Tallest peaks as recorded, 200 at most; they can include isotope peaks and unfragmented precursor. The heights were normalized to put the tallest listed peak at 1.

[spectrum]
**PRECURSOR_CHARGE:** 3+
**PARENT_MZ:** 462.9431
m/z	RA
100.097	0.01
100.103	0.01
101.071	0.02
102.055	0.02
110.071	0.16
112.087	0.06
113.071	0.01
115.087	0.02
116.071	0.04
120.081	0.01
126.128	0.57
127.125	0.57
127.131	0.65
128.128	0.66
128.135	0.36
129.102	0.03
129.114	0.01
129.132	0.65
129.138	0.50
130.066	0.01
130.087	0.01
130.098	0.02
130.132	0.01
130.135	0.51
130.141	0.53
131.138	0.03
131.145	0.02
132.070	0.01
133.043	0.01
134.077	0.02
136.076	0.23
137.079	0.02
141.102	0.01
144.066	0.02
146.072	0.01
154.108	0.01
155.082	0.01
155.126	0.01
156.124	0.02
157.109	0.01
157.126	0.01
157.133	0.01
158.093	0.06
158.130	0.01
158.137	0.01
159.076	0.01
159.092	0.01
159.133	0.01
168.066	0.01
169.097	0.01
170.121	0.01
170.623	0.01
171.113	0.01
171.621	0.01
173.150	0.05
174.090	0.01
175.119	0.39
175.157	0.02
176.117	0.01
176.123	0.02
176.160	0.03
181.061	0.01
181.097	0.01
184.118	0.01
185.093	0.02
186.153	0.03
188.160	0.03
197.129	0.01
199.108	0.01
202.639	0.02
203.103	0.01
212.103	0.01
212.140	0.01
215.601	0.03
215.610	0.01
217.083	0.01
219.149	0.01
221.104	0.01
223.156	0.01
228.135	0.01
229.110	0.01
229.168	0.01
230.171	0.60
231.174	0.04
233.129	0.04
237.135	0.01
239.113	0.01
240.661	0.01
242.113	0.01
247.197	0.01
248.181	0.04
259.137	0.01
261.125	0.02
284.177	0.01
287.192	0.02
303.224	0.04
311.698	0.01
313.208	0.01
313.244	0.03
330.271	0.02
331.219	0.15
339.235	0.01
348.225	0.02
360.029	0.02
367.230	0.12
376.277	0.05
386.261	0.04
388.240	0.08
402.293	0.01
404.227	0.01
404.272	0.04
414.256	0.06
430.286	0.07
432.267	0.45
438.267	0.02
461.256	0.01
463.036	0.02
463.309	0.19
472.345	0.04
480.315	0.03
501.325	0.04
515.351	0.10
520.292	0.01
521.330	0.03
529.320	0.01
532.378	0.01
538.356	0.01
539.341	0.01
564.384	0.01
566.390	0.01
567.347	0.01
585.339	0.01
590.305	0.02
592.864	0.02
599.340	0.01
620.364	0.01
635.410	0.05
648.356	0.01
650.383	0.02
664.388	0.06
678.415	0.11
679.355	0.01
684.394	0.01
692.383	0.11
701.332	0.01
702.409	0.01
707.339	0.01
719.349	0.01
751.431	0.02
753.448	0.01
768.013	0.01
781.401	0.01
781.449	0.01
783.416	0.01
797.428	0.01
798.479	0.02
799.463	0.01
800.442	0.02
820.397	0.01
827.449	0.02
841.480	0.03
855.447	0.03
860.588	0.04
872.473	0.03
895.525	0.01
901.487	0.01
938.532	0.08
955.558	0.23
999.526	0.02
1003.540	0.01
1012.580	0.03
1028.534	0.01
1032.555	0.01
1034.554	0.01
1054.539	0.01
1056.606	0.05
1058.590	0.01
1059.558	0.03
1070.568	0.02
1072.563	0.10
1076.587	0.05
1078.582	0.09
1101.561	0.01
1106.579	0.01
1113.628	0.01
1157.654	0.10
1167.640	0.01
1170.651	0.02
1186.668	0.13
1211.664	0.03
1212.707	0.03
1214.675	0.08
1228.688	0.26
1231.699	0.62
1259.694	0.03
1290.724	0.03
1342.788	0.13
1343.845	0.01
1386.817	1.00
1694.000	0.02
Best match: (tmt)-TTPYYK(tmt)R 99%
PTMs: a TMT 6/10/11-plex tag on the N-terminus and a TMT 6/10/11-plex tag on K6
Monoisotopic mass: 1385.8073 Da
Precursor mass error: +0.1 ppm
Matched intensity: 68%
Backbone bonds with an ion: 6 of 6
Protein: Pre-mRNA-splicing factor RBM22 (RBM22, Q9NW64)
Position in protein: 153-159
Species: Homo sapiens
Measured neutral mass: 1385.807 Da
Identified fragments: immonium R-NH3 = 112.087, tag reporter = 126.128, tag reporter = 127.125, tag reporter = 127.131, tag reporter = 128.128, tag reporter = 128.135, immonium R = 129.114, tag reporter = 129.132, tag reporter = 129.138, tag reporter = 130.132, tag reporter = 130.135, tag reporter = 130.141, tag reporter = 131.138, tag reporter = 131.145, immonium Y = 136.076, immonium Y M+1 = 137.079, y1-H2O = 157.109, y1-NH3 = 158.093, y1 = 175.119, y1 M+1 = 176.123, whole tag = 230.171, whole tag M+1 = 231.174, a1 = 303.224, b1 = 331.219, y3++ = 348.225, a2 = 404.272, b2-H2O = 414.256, b2 = 432.267, a3 = 501.325, y2-NH3 = 515.351, y6-NH3++ = 520.292, b3 = 529.320, y2 = 532.378, a4 = 664.388, y3-NH3 = 678.415, int(YYK(tmt)) = 684.394, b4 = 692.383, int(PYYK(tmt)) = 781.449, a5 = 827.449, y4-NH3 = 841.480, b5 = 855.447, y5-NH3 = 938.532, y5 = 955.558, y6 = 1056.606, b6 = 1212.707, precursor = 1386.817

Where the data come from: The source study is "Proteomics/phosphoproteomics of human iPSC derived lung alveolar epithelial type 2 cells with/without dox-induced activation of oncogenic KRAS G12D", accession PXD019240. The sample originates from Homo sapiens. Sample conditions: strain: iPSC line with NKX2-1 GFP and SFTPC tdTomato reporters; material: iPSC-derived alveolar epithelial type 2 cells; genotype: doxycycline-inducible KRAS G12D in AAVS1; extract: whole proteome; tmt mix: doxycycline vs vehicle. The digesting enzyme was trypsin. Note that the instrument was Q Exactive HF-X. Multiply charged fragments may be listed at their singly charged m/z, since the data were charge-deconvoluted.